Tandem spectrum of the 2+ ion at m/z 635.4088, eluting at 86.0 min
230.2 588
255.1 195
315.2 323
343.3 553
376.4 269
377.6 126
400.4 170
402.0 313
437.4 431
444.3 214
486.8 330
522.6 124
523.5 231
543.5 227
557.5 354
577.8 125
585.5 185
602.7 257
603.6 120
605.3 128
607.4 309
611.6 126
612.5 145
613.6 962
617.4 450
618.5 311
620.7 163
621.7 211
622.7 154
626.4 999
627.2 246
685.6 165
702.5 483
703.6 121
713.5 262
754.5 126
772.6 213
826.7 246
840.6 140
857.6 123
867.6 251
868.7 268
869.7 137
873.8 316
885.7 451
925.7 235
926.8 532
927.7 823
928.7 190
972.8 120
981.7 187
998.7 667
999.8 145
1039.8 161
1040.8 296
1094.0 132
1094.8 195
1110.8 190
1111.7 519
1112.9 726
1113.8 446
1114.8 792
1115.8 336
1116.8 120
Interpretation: [TMT6plex]-LTLQSLLPR (99%)
Modifications: a TMT 6/10/11-plex tag on the N-terminus
Calculated mass: 1268.8019 Da
Share of listed intensity explained: 35%
Precursor neutral mass: 1268.803 Da
Peaks accounted for: 626.4 prec-H2O++; 927.7 y8; 998.7 b7; 343.3 b1; 885.7 b6; 557.5 b3; 315.2 a1; 868.7 b6-NH3; 713.5 y6; 867.6 b6-H2O; 826.7 y7; 444.3 b2; 772.6 b5; 928.7 y8 isotope; 981.7 b7-NH3; 585.5 y5; 685.6 b4; 999.8 b7 isotope; 869.7 b6-NH3 isotope; 754.5 b5-H2O; 857.6 a6

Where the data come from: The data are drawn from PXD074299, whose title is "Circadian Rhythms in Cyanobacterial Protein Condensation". The sample under study is from Synechococcus elongatus PCC 7942 = FACHB-805. Recorded for this sample: strain: PCC 7942; time: dusk; extract: insoluble pellet fraction. The digest was prepared with trypsin. Instrument and fragmentation method: Orbitrap Fusion Lumos, CID. Fragment tolerance: 0.5 m/z.